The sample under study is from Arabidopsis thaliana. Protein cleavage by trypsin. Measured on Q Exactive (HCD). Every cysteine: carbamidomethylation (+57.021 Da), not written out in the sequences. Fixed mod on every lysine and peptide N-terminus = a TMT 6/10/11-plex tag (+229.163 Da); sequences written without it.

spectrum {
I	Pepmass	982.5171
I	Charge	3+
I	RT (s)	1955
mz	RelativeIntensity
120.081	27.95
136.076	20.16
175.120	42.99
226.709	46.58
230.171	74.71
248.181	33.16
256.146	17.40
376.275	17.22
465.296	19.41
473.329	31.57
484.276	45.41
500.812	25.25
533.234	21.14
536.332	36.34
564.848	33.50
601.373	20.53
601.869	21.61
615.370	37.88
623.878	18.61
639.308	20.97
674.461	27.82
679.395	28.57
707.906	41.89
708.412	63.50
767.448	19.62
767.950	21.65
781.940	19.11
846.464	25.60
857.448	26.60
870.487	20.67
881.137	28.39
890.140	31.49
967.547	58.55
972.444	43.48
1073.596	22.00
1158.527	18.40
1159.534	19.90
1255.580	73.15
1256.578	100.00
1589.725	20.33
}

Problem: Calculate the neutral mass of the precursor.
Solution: M = (m/z − 1.00728) × 3 = 2944.529 Da.

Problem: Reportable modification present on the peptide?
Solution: The answer is no.

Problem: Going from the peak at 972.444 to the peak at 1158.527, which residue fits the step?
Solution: The difference is 186.083, which corresponds to tryptophan (W), residue mass 186.079.

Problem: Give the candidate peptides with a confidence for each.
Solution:
1) SKPASAAGTQGFEPWGFETESFR | 0.99

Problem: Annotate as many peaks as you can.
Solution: 120.081 -> imm F, 175.120 -> y1, 230.171 -> intact tag, 465.296 -> b5(2+), 500.812 -> b6(2+), 536.332 -> b7(2+), 564.848 -> b8(2+), 615.370 -> b9(2+), 639.308 -> y5, 674.461 -> b2, 679.395 -> b10(2+), 707.906 -> b11(2+), 708.412 -> b11(2+) isotope, 972.444 -> y8, 1158.527 -> y9, 1159.534 -> y9 isotope, 1255.580 -> y10, 1256.578 -> y10 isotope

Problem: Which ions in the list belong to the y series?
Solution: y1, y5, y8, y9 and y10.

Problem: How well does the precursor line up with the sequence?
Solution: +18.1 ppm, based on a calculated m/z of 982.4993.

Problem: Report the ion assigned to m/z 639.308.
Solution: Identity of m/z 639.308: y5 - the last 5 residues (TESFR), charge 1+.